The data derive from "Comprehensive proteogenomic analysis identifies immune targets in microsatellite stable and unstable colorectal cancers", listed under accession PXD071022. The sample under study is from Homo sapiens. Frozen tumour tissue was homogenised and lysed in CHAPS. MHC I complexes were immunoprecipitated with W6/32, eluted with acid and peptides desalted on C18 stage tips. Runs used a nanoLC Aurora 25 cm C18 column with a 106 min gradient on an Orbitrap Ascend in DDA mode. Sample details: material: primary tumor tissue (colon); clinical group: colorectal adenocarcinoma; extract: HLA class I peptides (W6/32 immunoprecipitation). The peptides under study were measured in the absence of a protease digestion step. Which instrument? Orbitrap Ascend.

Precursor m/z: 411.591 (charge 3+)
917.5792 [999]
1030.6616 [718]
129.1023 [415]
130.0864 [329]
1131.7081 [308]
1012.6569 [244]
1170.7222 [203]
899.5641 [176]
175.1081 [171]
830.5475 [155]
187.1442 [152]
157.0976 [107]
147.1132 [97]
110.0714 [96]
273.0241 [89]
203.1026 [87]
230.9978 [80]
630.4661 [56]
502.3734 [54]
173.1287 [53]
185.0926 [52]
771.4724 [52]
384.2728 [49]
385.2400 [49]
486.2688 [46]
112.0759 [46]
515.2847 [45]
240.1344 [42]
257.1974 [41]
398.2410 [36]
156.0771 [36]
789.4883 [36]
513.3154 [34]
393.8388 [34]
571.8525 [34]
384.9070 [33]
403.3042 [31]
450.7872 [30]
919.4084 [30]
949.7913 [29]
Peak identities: 917.5792 -> y8, 1030.6616 -> y9, 129.1023 -> y1-H2O, 130.0864 -> y1-NH3, 1131.7081 -> y10, 1012.6569 -> y9-H2O, 899.5641 -> y8-H2O, 175.1081 -> a2, 830.5475 -> y7, 147.1132 -> y1, 203.1026 -> b2, 630.4661 -> y5, 502.3734 -> y4, 185.0926 -> b2-H2O, 257.1974 -> y2-H2O, 403.3042 -> y3
Leading candidate: TTISAEKVKKK, 99%
Modified residues: none
Chemical formula: C54H101N15O17
Bonds covered: 8 of 10
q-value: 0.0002
Protein: Small subunit processome component 20 homolog (UTP20, O75691)
Position in protein: 1313-1323
Taxon: Homo sapiens
Measured neutral mass: 1231.751 Da